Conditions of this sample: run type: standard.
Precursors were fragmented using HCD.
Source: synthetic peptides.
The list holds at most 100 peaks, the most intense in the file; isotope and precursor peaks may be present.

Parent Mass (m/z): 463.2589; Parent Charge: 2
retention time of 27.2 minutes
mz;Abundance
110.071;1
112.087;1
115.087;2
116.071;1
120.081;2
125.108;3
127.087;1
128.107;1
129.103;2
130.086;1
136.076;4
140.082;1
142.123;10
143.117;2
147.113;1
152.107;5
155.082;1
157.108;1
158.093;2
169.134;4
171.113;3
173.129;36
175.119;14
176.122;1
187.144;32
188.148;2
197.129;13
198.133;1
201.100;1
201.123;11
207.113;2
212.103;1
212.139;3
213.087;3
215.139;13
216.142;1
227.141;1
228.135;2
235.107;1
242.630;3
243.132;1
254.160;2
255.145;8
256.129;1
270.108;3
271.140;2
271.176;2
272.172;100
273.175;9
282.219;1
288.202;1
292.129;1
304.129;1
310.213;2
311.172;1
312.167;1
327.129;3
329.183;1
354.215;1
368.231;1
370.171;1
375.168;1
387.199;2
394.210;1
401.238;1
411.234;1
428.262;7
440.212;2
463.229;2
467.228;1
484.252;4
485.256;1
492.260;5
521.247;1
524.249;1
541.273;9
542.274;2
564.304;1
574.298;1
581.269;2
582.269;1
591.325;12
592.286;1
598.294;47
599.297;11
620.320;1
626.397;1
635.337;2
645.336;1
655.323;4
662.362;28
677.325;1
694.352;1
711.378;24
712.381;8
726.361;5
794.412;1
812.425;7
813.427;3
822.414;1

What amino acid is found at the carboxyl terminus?
R, that is, arginine.

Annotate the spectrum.
112.087 (Imm-R-17) | 127.087 (int GP-28) | 143.117 (int LG-28) | 155.082 (int GP) | 157.108 (y1-18) | 158.093 (y1-17) | 171.113 (int LG) | 175.119 (y1) | 176.122 (y1 M+1) | 187.144 (a2) | 188.148 (a2 M+1) | 197.129 (b2-18) | 198.133 (b2-18 M+1) | 212.103 (int GGP) | 213.087 (int PD) | 215.139 (b2) | 216.142 (b2 M+1) | 228.135 (int LGG) | 242.630 (y4(2+)) | 243.132 (y4(2+) M+1) | 254.160 (y2-18) | 255.145 (y2-17) | 270.108 (int GPD) | 271.140 (y5(2+)) | 272.172 (y2) | 273.175 (y2 M+1) | 310.213 (b3-18) | 327.129 (int GGPD) | 329.183 (int TLGG) | 370.171 (y3-17) | 387.199 (y3) | 467.228 (y4-17) | 484.252 (y4) | 485.256 (y4 M+1) | 524.249 (y5-17) | 541.273 (y5) | 542.274 (y5 M+1) | 581.269 (y6-17) | 582.269 (y6-17 M+1) | 598.294 (y6) | 599.297 (y6 M+1) | 694.352 (y7-17) | 711.378 (y7) | 712.381 (y7 M+1) | 794.412 (y8-18) | 812.425 (y8) | 813.427 (y8 M+1)

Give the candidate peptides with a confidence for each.
1. LTLGGPDPR [0.99]

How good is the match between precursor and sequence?
The mass error is +0.4 ppm, as the calculated m/z is 463.2587.